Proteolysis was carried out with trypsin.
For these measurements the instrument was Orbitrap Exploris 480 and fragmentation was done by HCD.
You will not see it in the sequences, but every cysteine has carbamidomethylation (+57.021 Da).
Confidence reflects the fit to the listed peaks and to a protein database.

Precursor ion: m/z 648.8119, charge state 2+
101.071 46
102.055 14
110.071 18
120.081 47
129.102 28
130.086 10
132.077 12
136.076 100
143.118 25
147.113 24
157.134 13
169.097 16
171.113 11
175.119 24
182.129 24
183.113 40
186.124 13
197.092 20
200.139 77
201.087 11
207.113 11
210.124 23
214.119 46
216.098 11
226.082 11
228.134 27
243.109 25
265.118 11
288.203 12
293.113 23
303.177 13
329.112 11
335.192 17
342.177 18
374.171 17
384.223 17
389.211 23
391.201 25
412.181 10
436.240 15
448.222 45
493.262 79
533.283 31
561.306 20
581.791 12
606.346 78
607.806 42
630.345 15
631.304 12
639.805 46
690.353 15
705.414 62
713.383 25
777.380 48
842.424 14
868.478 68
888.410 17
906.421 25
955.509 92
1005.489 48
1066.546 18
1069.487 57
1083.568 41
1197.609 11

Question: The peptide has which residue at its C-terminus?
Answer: Residue: lysine (K).

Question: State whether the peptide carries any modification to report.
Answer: Yes, specifically oxidation on M10.

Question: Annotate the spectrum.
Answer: a1 = 101.07, imm E = 102.06, y1-H2O = 129.10, y1-NH3 = 130.09, imm Y = 136.08, y1 = 147.11, a2 = 200.14, b2-H2O = 210.12, b2 = 228.13, b3-NH3 = 374.17, y4-CH4SO = 384.22, b3 = 391.20, y4 = 448.22, y5 = 561.31, p-H2O²⁺ = 639.81, y6 = 690.35, y7-CH4SO = 713.38, y7 = 777.38, y8-CH4SO = 842.42, b8-H2O = 888.41, b8 = 906.42, y9-CH4SO = 1005.49, y9 = 1069.49

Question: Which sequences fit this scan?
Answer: QVYESELGPM(ox)K
P(correct): 99%

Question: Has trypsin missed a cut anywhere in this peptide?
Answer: No missed sites.

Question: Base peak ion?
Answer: The identity of the m/z 136.076 peak is imm Y: the immonium ion of tyrosine.

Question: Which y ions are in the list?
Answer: y1, y4, y5, y6, y7 and y9.

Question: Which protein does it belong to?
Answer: N-acetylneuraminate synthase (C0Q92_20750, D6B393, Streptomyces albidoflavus), residues 281 to 291; number of other genes with the same peptide: 2.